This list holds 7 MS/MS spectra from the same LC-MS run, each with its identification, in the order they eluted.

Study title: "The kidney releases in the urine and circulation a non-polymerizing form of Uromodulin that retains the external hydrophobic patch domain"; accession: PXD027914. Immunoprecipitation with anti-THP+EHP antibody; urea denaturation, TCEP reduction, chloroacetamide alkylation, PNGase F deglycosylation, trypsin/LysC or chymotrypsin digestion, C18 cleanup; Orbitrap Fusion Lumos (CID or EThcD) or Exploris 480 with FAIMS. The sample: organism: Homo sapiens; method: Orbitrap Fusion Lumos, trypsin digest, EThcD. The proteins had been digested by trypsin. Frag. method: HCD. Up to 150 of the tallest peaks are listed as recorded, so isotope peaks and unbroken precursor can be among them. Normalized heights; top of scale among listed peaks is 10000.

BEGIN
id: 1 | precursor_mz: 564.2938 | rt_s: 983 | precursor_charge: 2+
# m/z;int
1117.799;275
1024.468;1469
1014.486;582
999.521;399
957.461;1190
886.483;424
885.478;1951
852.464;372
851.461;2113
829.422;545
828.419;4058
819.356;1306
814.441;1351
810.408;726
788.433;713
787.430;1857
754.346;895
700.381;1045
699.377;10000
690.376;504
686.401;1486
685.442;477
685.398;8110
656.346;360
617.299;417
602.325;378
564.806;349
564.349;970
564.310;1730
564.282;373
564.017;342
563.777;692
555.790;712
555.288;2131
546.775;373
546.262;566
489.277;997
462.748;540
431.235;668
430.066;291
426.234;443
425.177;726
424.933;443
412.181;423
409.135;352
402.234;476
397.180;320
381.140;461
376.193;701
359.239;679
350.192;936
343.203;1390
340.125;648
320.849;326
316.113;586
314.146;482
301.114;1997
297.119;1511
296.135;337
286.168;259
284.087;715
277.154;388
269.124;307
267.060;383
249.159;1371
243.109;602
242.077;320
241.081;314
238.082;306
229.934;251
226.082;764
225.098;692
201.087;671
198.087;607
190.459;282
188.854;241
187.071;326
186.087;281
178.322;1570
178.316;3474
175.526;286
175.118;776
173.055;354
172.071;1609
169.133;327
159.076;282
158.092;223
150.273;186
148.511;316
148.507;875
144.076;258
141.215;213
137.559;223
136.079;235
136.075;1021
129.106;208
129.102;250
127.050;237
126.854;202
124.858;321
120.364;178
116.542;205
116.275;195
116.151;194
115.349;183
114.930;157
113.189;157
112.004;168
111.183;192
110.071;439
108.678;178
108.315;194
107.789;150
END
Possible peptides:
  QNAEPVINSR	almost certain, 99%
Precursor mass error: -0.0 ppm
Matched intensity: 28%
Ions assigned: y1-NH3+ = 158.092, y1+ = 175.118, b2-H2O+ = 225.098, b2-NH3+ = 226.082, b2+ = 243.109, b3-H2O+ = 296.135, b3-NH3+ = 297.119, b3+ = 314.146, y6++ = 343.203, y3+ = 376.193, internal NAEP = 412.181, b4-H2O+ = 425.177, y4+ = 489.277, prec-H2O++ = 555.288, prec-H2O++ isotope = 555.790, y6+ = 685.398, y6+ isotope = 686.401, y7+ = 814.441, y8+ = 885.478, y8+ isotope = 886.483, y9+ = 999.521

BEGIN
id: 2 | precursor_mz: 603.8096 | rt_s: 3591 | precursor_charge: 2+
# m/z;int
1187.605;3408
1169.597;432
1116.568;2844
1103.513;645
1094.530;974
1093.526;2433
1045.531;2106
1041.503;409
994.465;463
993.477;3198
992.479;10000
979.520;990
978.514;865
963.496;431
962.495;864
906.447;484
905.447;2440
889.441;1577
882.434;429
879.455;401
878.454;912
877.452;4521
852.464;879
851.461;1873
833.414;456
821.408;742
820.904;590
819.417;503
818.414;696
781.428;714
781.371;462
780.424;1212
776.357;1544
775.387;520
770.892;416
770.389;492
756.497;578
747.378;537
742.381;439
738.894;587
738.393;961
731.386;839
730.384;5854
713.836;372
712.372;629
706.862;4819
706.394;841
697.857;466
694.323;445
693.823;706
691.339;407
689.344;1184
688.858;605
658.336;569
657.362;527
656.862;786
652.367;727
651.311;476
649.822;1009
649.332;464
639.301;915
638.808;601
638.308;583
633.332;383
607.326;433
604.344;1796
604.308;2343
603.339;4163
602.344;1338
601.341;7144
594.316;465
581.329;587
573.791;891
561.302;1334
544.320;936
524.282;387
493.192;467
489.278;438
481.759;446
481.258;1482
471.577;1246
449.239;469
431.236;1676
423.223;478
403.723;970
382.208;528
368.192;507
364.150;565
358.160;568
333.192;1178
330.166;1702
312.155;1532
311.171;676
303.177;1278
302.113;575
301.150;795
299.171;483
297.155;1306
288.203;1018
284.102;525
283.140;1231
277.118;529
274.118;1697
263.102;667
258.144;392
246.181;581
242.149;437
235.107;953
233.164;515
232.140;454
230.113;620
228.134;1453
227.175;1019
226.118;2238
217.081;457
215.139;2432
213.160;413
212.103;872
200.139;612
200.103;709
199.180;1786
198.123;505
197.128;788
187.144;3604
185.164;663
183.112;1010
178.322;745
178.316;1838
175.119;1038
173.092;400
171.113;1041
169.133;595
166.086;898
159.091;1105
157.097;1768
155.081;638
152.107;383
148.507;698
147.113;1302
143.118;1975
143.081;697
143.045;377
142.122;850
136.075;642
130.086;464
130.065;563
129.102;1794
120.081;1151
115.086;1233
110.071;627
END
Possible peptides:
  LTDFEGLQAGR	almost certain, 99%
Precursor mass error: +0.5 ppm
Matched intensity: 33%
Ions assigned: immonium F = 120.081, y1+ = 175.119, a2+ = 187.144, b2-H2O+ = 197.128, b2+ = 215.139, y2+ = 232.140, internal GLQ = 299.171, y3+ = 303.177, b3-H2O+ = 312.155, b3+ = 330.166, internal TDF = 364.150, y4+ = 431.236, internal TDFE = 493.192, y5+ = 544.320, y6+ = 601.341, y6+ isotope = 602.344, y7-H2O+ = 712.372, y7+ = 730.384, y7+ isotope = 731.386, y8+ = 877.452, y8+ isotope = 878.454, y8+ 2nd isotope = 879.455, y9+ = 992.479, y9+ isotope = 993.477, y10+ = 1093.526, y10+ isotope = 1094.530

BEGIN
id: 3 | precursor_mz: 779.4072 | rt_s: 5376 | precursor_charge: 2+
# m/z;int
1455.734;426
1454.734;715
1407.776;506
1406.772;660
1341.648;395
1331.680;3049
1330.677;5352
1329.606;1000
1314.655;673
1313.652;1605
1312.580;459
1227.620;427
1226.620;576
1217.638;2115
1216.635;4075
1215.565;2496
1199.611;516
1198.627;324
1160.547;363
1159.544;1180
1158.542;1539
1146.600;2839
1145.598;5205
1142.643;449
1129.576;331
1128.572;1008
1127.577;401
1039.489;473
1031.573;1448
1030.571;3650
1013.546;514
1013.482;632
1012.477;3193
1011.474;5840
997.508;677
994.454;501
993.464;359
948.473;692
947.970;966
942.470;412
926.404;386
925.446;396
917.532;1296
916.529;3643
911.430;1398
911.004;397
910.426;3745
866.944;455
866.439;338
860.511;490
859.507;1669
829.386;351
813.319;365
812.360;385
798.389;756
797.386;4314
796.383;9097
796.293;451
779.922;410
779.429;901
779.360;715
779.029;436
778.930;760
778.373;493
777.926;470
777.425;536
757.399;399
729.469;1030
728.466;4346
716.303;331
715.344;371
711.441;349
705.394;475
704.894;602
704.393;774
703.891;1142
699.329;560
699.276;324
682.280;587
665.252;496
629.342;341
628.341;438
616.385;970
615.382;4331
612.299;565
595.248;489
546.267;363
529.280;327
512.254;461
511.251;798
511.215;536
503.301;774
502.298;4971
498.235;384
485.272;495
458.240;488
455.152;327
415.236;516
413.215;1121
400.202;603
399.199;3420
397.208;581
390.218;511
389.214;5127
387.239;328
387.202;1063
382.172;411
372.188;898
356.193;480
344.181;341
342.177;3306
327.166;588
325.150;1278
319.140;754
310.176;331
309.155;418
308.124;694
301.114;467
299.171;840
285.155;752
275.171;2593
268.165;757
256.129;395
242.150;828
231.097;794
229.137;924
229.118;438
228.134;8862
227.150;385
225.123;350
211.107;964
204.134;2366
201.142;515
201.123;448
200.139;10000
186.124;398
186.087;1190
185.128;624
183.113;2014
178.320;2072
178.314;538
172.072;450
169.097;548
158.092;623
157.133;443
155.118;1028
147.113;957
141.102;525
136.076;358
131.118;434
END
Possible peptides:
  NLNADNGMLLLNAGK	almost certain, 99%
Precursor mass error: +1.1 ppm
Matched intensity: 55%
Ions assigned: y1+ = 147.113, internal NA-CO = 158.092, internal NG = 172.072, internal NA = 186.087, y2-H2O+ = 186.124, a2+ = 200.139, a2+ isotope = 201.142, y2+ = 204.134, b2-NH3+ = 211.107, b2+ = 228.134, b2+ isotope = 229.137, y3+ = 275.171, internal LNA = 299.171, internal NAD = 301.114, b3-NH3+ = 325.150, b3+ = 342.177, internal LNAG = 356.193, y4-NH3+ = 372.188, y4+ = 389.214, y4+ isotope = 390.218, b4+ = 413.215, internal GMLL = 415.236, y5-NH3+ = 485.272, y5+ = 502.298, y5+ isotope = 503.301, b5-NH3+ = 511.215, y6+ = 615.382, y6+ isotope = 616.385, b7-NH3+ = 682.280, y7-NH3+ = 711.441, y7+ = 728.466, y7+ isotope = 729.469, b8-NH3+ = 813.319, y8+ = 859.507, y8+ isotope = 860.511, y9+ = 916.529, y9+ isotope = 917.532, b9-NH3+ = 926.404, y10-NH3+ = 1013.546, y10+ = 1030.571, y10+ isotope = 1031.573, b10-NH3+ = 1039.489, y11-NH3+ = 1128.572, y11-NH3+ isotope = 1129.576, y11+ = 1145.598, y11+ isotope = 1146.600, y12-H2O+ = 1198.627, y12-NH3+ = 1199.611, y12+ = 1216.635, y12+ isotope = 1217.638, y13-NH3+ = 1313.652, y13-NH3+ isotope = 1314.655, y13+ = 1330.677, y13+ isotope = 1331.680

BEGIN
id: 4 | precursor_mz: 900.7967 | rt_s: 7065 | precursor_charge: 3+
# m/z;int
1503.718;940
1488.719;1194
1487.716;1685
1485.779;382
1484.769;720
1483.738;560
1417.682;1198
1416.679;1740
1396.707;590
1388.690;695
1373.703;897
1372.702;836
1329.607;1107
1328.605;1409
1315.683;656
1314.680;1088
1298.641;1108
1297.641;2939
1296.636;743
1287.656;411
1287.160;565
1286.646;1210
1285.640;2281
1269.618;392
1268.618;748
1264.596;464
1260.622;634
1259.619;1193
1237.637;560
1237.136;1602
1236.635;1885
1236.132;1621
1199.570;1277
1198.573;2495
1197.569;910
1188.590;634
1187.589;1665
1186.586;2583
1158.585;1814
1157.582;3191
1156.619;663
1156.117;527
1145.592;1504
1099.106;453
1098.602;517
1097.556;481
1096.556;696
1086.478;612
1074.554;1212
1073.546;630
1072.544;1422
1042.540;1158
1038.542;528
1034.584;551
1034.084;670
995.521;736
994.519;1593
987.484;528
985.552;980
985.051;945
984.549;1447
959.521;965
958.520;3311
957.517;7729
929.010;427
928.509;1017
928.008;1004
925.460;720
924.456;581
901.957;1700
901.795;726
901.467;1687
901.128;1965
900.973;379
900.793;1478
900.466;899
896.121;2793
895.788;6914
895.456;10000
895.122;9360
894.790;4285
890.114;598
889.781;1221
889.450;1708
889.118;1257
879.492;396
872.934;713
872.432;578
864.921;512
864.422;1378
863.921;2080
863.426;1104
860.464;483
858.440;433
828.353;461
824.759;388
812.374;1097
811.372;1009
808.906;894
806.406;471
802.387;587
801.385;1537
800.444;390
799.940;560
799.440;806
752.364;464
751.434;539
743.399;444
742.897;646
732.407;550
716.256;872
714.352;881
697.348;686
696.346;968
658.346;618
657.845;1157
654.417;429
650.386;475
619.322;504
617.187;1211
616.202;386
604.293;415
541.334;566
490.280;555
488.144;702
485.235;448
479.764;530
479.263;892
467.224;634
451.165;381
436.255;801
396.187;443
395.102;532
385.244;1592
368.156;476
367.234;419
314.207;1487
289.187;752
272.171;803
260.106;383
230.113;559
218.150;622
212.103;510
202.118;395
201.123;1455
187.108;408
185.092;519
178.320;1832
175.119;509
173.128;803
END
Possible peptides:
  QTC[Carbamidomethyl]DEVLKELGIKNDPQLELAMR	almost certain, 99%
Precursor mass error: +2.2 ppm
Matched intensity: 57%
Ions assigned: y1+ = 175.119, a2+ = 202.118, b2-H2O+ = 212.103, b2+ = 230.113, y8++ = 479.263, y8++ isotope = 479.764, b4-NH3+ = 488.144, y4+ = 490.280, b5-H2O+ = 616.202, b5-NH3+ = 617.187, y5+ = 619.322, y11++ = 657.845, y11++ isotope = 658.346, b6-NH3+ = 716.256, y6+ = 732.407, y13++ = 742.897, y13++ isotope = 743.399, y14++ = 799.440, y14++ isotope = 799.940, y14++ 2nd isotope = 800.444, b14-NH3++ = 806.406, b7-H2O+ = 828.353, y7+ = 860.464, b15-H2O++ = 863.426, b15-NH3++ = 863.921, b15-NH3++ isotope = 864.422, b15-NH3++ 2nd isotope = 864.921, b15++ = 872.432, b15++ isotope = 872.934, prec-H2O+++ = 894.790, prec-NH3+++ = 895.122, prec-NH3+++ isotope = 895.456, prec-NH3+++ 2nd isotope = 895.788, prec-NH3+++ 3rd isotope = 896.121, prec+++ = 900.793, prec+++ isotope = 901.128, prec+++ 2nd isotope = 901.467, prec+++ 3rd isotope = 901.795, y16++ = 928.008, y16++ isotope = 928.509, y16++ 2nd isotope = 929.010, y8+ = 957.517, y8+ isotope = 958.520, y8+ 2nd isotope = 959.521, y17++ = 984.549, y17++ isotope = 985.051, y17++ 2nd isotope = 985.552, y18++ = 1034.084, y18++ isotope = 1034.584, y9+ = 1072.544, y9+ isotope = 1073.546, b9-NH3+ = 1086.478, y19++ = 1098.602, y19++ isotope = 1099.106, y20++ = 1156.117, y20++ isotope = 1156.619, y10+ = 1186.586, y10+ isotope = 1187.589, y10+ 2nd isotope = 1188.590, b10-H2O+ = 1198.573, b10-H2O+ isotope = 1199.570, y21++ = 1236.132, y21++ isotope = 1236.635, y21++ 2nd isotope = 1237.136, y21++ 3rd isotope = 1237.637, y11+ = 1314.680, y11+ isotope = 1315.683

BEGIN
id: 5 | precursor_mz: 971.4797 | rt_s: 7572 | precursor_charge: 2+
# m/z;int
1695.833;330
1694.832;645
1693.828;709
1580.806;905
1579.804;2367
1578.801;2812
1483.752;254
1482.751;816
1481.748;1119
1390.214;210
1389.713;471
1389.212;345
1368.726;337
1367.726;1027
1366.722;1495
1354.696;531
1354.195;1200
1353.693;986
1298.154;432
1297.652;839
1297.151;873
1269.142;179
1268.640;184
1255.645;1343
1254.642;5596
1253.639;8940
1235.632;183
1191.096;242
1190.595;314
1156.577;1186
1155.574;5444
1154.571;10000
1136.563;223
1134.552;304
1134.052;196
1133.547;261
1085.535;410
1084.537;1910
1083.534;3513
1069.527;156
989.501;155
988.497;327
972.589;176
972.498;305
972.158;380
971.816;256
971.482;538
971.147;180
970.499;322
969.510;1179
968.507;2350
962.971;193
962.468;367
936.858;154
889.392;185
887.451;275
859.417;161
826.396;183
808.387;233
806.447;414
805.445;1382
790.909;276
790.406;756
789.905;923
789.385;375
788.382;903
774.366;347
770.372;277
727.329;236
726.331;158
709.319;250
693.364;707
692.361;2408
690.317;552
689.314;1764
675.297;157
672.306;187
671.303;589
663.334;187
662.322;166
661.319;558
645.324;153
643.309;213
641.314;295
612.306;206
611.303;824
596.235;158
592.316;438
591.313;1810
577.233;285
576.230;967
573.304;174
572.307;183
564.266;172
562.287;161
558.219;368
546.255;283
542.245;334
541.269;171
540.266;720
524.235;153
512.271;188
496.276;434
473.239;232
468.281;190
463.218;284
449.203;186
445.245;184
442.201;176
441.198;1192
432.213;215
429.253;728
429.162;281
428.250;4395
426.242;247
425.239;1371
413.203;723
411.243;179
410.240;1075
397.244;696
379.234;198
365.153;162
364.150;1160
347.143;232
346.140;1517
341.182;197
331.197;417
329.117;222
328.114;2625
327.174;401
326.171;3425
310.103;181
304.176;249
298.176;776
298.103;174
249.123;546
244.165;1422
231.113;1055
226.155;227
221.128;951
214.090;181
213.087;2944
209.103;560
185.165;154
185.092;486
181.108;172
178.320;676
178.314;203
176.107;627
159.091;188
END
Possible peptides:
  FTDPDIVADYITYPSPK	almost certain, 99%
Precursor mass error: +2.1 ppm
Matched intensity: 82%
Ions assigned: internal PS = 185.092, internal DP = 213.087, internal DP isotope = 214.090, a2+ = 221.128, y2-H2O+ = 226.155, b2-H2O+ = 231.113, y2+ = 244.165, b2+ = 249.123, internal PDI = 326.171, internal PDI isotope = 327.174, internal DPD = 328.114, internal DPD isotope = 329.117, y3+ = 331.197, b3-H2O+ = 346.140, b3-H2O+ isotope = 347.143, b3+ = 364.150, b3+ isotope = 365.153, y4-H2O+ = 410.240, y4-H2O+ isotope = 411.243, internal PDIV = 425.239, internal PDIV isotope = 426.242, y4+ = 428.250, internal TDPD = 429.162, y4+ isotope = 429.253, internal DPDI = 441.198, internal DPDI isotope = 442.201, internal VADY = 449.203, internal ADYI = 463.218, internal PDIVA = 496.276, internal YITY = 541.269, b5-H2O+ = 558.219, b5+ = 576.230, b5+ isotope = 577.233, y5+ = 591.313, y5+ isotope = 592.316, internal PDIVAD = 611.303, internal PDIVAD isotope = 612.306, a6+ = 661.319, a6+ isotope = 662.322, b6-H2O+ = 671.303, b6-H2O+ isotope = 672.306, b6+ = 689.314, b6+ isotope = 690.317, y6+ = 692.361, y6+ isotope = 693.364, b7-H2O+ = 770.372, b7+ = 788.382, b7+ isotope = 789.385, y14++ = 789.905, y14++ isotope = 790.406, y14++ 2nd isotope = 790.909, y7+ = 805.445, y7+ isotope = 806.447, b8+ = 859.417, prec-H2O++ = 962.468, prec-H2O++ isotope = 962.971, y8+ = 968.507, y8+ isotope = 969.510, prec++ = 971.482, y9+ = 1083.534, y9+ isotope = 1084.537, y9+ 2nd isotope = 1085.535, y10-H2O+ = 1136.563, y10+ = 1154.571, y10+ isotope = 1155.574, y10+ 2nd isotope = 1156.577, y11-H2O+ = 1235.632, y11+ = 1253.639, y11+ isotope = 1254.642, y11+ 2nd isotope = 1255.645, y12+ = 1366.722, y12+ isotope = 1367.726, y12+ 2nd isotope = 1368.726, y13+ = 1481.748, y13+ isotope = 1482.751, y13+ 2nd isotope = 1483.752, y14+ = 1578.801, y14+ isotope = 1579.804, y14+ 2nd isotope = 1580.806, y15+ = 1693.828, y15+ isotope = 1694.832, y15+ 2nd isotope = 1695.833

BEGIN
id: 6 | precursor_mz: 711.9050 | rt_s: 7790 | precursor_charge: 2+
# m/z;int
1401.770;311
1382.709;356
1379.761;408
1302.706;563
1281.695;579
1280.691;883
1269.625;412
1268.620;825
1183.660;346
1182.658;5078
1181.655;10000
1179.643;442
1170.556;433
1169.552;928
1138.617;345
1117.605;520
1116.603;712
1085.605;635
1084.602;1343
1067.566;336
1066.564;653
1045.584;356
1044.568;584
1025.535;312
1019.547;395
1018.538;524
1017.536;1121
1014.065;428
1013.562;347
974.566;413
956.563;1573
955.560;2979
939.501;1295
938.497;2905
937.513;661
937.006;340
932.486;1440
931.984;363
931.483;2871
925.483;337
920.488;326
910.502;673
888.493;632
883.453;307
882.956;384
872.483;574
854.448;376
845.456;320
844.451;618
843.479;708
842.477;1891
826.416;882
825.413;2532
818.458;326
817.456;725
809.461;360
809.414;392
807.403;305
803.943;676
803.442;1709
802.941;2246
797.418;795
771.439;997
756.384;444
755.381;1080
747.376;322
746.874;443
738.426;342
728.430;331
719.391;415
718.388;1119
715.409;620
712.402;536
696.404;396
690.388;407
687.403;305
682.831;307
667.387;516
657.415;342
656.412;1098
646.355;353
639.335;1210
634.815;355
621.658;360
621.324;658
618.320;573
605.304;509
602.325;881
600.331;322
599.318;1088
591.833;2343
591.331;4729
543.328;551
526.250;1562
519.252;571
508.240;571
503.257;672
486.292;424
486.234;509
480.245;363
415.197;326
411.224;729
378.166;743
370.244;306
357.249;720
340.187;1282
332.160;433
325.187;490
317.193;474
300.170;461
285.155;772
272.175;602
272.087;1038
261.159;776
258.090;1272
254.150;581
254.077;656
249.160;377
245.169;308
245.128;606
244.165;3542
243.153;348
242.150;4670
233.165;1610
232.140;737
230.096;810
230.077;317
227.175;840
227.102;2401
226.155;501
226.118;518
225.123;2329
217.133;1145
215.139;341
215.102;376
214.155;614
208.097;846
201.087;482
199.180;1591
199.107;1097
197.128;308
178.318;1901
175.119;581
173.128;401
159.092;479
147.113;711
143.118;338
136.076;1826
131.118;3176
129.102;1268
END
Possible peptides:
  LQPELADLWLPK	almost certain, 99%
Precursor mass error: +2.5 ppm
Matched intensity: 41%
Ions assigned: y1-H2O+ = 129.102, y1+ = 147.113, immonium W = 159.092, a2+ = 214.155, b2-NH3+ = 225.123, y2-H2O+ = 226.155, b2+ = 242.150, b2+ isotope = 243.153, y2+ = 244.165, y2+ isotope = 245.169, internal PEL = 340.187, y3+ = 357.249, internal PELA = 411.224, internal DLW = 415.197, internal ADLW = 486.234, internal PELAD = 526.250, y4+ = 543.328, y10++ = 591.331, y10++ isotope = 591.833, internal PELADL = 639.335, y11-H2O++ = 646.355, y5+ = 656.412, y5+ isotope = 657.415, y6+ = 771.439, y7+ = 842.477, y7+ isotope = 843.479, y8+ = 955.560, y8+ isotope = 956.563, b9+ = 1066.564, b9+ isotope = 1067.566, y9+ = 1084.602, y9+ isotope = 1085.605, b10+ = 1179.643, y10+ = 1181.655, y10+ isotope = 1182.658, y10+ 2nd isotope = 1183.660
Likely co-fragmented peptide: LILGNIQLVDEAVHVTADGR, 3+, precursor 711.73. Ions: y1+ = 175.119, b2+ = 227.175, y2+ = 232.140, y5+ = 519.252, y6+ = 618.320, y7+ = 755.381, y8+ = 854.448, y9+ = 925.483, y11+ = 1169.552, y12+ = 1268.620

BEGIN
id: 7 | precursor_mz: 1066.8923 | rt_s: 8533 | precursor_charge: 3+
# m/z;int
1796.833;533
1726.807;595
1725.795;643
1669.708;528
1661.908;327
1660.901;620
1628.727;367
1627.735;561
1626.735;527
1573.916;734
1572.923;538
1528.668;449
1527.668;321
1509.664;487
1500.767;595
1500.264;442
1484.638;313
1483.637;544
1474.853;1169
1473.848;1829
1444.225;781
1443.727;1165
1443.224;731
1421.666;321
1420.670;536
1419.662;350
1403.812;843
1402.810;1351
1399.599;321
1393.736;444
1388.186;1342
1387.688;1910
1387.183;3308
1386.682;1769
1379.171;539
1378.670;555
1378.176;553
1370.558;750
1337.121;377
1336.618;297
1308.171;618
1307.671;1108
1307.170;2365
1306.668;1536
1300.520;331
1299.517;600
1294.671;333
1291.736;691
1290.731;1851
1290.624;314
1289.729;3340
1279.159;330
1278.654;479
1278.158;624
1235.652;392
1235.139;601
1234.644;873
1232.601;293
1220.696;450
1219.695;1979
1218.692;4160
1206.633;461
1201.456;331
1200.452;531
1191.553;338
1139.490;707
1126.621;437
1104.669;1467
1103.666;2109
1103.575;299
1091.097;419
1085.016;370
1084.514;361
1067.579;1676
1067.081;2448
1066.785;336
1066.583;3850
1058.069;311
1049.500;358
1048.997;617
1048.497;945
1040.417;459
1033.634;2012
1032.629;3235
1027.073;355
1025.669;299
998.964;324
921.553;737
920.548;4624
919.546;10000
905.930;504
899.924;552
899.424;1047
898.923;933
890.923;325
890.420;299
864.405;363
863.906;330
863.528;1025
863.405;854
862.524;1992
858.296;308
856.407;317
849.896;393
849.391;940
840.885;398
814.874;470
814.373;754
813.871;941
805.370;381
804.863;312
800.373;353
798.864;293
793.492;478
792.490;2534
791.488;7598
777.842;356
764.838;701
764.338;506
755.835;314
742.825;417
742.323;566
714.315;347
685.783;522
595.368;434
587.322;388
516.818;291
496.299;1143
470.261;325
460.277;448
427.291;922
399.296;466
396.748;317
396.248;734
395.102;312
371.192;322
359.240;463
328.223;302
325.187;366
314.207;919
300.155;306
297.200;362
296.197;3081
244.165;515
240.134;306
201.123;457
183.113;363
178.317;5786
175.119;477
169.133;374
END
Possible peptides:
  VTLLC[Carbamidomethyl]GSGC[Carbamidomethyl]AGAHDQVVALADALGAPVVHALR	almost certain, 99%
Precursor mass error: +3.5 ppm
Matched intensity: 74%
Ions assigned: y1+ = 175.119, b2-H2O+ = 183.113, b2+ = 201.123, b3-H2O+ = 296.197, b3-H2O+ isotope = 297.200, internal LAD = 300.155, b3+ = 314.207, internal GAPV = 325.187, internal TLL = 328.223, y3+ = 359.240, internal ALAD = 371.192, y7++ = 396.248, y7++ isotope = 396.748, a4+ = 399.296, b4+ = 427.291, y9++ = 460.277, y4+ = 496.299, y10++ = 516.818, b5+ = 587.322, y5+ = 595.368, b15++ = 764.338, b15++ isotope = 764.838, y7+ = 791.488, y7+ isotope = 792.490, y7+ 2nd isotope = 793.492, b16-H2O++ = 804.863, b16-H2O++ isotope = 805.370, b16++ = 813.871, b16++ isotope = 814.373, b16++ 2nd isotope = 814.874, y8+ = 862.524, b17++ = 863.405, y8+ isotope = 863.528, b17++ isotope = 863.906, b17++ 2nd isotope = 864.405, b18++ = 898.923, b18++ isotope = 899.424, b18++ 2nd isotope = 899.924, y9+ = 919.546, y9+ isotope = 920.548, y9+ 2nd isotope = 921.553, y10+ = 1032.629, y10+ isotope = 1033.634, b21++ = 1048.497, b21++ isotope = 1048.997, b21++ 2nd isotope = 1049.500, y11+ = 1103.666, y11+ isotope = 1104.669, y12+ = 1218.692, y12+ isotope = 1219.695, y12+ 2nd isotope = 1220.696, y25++ = 1234.644, y25++ isotope = 1235.139, y26++ = 1278.158, y26++ isotope = 1278.654, y26++ 2nd isotope = 1279.159, y13+ = 1289.729, y13+ isotope = 1290.731, y13+ 2nd isotope = 1291.736, y27++ = 1306.668, y27++ isotope = 1307.170, y27++ 2nd isotope = 1307.671, y27++ 3rd isotope = 1308.171, y28-NH3++ = 1378.176, y28-NH3++ isotope = 1378.670, y28-NH3++ 2nd isotope = 1379.171, y28++ = 1386.682, y28++ isotope = 1387.183, y28++ 2nd isotope = 1387.688, y28++ 3rd isotope = 1388.186, b14+ = 1399.599, y14+ = 1402.810, y14+ isotope = 1403.812, y29++ = 1443.224, y29++ isotope = 1443.727, y29++ 2nd isotope = 1444.225, y15+ = 1473.848, y15+ isotope = 1474.853, b15-H2O+ = 1509.664, b15+ = 1527.668, b15+ isotope = 1528.668, y16+ = 1572.923, y16+ isotope = 1573.916, b16+ = 1626.735, b16+ isotope = 1627.735, b16+ 2nd isotope = 1628.727, b17+ = 1725.795, b17+ isotope = 1726.807, b18+ = 1796.833